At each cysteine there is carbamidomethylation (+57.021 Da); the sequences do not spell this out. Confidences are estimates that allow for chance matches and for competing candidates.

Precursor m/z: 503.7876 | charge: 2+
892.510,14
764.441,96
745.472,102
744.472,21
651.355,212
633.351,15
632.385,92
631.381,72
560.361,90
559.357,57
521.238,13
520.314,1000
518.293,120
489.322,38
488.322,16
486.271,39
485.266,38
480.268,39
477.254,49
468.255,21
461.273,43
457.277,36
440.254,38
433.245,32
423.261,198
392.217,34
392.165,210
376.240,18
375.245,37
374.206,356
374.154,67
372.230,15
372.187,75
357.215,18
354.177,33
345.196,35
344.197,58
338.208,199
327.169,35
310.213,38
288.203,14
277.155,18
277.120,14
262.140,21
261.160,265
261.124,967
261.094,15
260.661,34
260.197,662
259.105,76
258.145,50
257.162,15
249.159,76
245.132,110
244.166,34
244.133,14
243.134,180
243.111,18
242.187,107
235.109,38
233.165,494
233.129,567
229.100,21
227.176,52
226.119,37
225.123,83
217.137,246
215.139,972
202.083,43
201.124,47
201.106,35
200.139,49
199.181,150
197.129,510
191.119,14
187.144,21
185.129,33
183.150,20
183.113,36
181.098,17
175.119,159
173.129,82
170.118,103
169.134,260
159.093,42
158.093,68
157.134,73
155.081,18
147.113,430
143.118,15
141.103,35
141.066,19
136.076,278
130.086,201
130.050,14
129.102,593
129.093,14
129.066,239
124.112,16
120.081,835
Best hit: EILMPYLK
How sure: almost certain
PTMs: none; Molecular formula: C48H79N9O12S; Monoisotopic mass: 1005.5569 Da; Error: +3.7 ppm; Explained intensity: 43%; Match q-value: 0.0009; Organism: Treponema denticola; Residues whose order the peaks leave open: E1-I2
Peak labels:
- 129.102: y1-H2O
- 130.086: y1-NH3
- 136.076: imm Y
- 147.113: y1
- 215.139: a2
- 225.123: b2-H2O
- 242.187: y2-H2O
- 243.134: b2
- 260.197: y2
- 260.661: y4^2+
- 338.208: b3-H2O
- 374.206: y6-NH3^2+
- 392.165: internal MPY
- 423.261: y3
- 520.314: y4
- 651.355: y5
- 764.441: y6

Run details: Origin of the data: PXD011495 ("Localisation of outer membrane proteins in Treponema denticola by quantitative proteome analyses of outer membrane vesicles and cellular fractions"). The sample is from Treponema denticola ATCC 35405. Sample conditions: strain: ATCC 35405. The sample was digested using trypsin. Acquisition details: instrument Q Exactive, fragmentation HCD.